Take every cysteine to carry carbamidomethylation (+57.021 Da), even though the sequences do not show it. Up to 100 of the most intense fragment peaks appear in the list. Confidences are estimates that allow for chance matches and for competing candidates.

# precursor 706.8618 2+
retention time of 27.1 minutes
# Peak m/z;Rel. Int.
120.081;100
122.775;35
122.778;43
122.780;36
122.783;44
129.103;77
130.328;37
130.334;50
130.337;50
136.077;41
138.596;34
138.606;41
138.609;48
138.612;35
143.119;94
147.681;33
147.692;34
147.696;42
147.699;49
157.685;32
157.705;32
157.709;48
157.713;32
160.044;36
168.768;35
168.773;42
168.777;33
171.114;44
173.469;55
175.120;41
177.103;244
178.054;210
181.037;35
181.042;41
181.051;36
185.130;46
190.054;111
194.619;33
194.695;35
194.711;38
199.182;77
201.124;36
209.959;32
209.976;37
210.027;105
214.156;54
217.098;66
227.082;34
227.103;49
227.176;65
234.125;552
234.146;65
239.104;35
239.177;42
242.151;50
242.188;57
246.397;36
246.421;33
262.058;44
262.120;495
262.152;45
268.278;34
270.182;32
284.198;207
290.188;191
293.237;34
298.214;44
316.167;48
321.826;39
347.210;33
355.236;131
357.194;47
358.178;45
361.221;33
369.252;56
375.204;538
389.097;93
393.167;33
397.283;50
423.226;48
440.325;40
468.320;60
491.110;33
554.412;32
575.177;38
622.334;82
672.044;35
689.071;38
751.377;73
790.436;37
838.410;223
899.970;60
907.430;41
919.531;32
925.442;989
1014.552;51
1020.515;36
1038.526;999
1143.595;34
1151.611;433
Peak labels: 175.12 -> y(1) +R; 262.15 -> y(2) +S; 361.22 -> y(3) +V; 622.33 -> y(5) +NF; 751.38 -> y(6) +E; 838.41 -> y(7) +S; 925.44 -> y(8) +S; 1038.53 -> y(9) +I; 1151.61 -> y(10) +I; 262.12 -> b(2) +NF; 375.20 -> b(3) +I; 907.43 -> y(8)-18; 1020.52 -> y(9)-18; 357.19 -> b(3)-18; 358.18 -> b(3)-17; 234.13 -> a(2); 347.21 -> a(3); 199.18 -> int. II-28; 201.12 -> int. IS; 227.18 -> int. II; 120.08 -> immonium F
Best hit: NFIISSENFVSR (prob. 99%)
Elemental formula: C63H97N17O20
Calculated mass: 1411.7096 Da
Precursor error: -0.4 ppm
Matched intensity: 54%
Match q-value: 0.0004
Observed mass: 1411.709 Da

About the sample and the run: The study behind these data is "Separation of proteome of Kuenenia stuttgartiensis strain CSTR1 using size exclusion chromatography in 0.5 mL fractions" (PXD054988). The sample was prepared from Candidatus Kuenenia stuttgartensis. Cell extract of the anammox bacterium Kuenenia stuttgartiensis strain CSTR1 was separated by size exclusion chromatography into 0.5 mL fractions. Each fraction and the crude extract were analysed by shotgun proteomics to map protein elution profiles. Conditions of this sample: run type: fraction series; strain: CSTR1; material: cell extract; extract: size exclusion fraction F4 (0.5 mL); fraction: F4. Digestion protease: trypsin. Fragmentation was carried out by HCD, with Orbitrap Fusion as the instrument.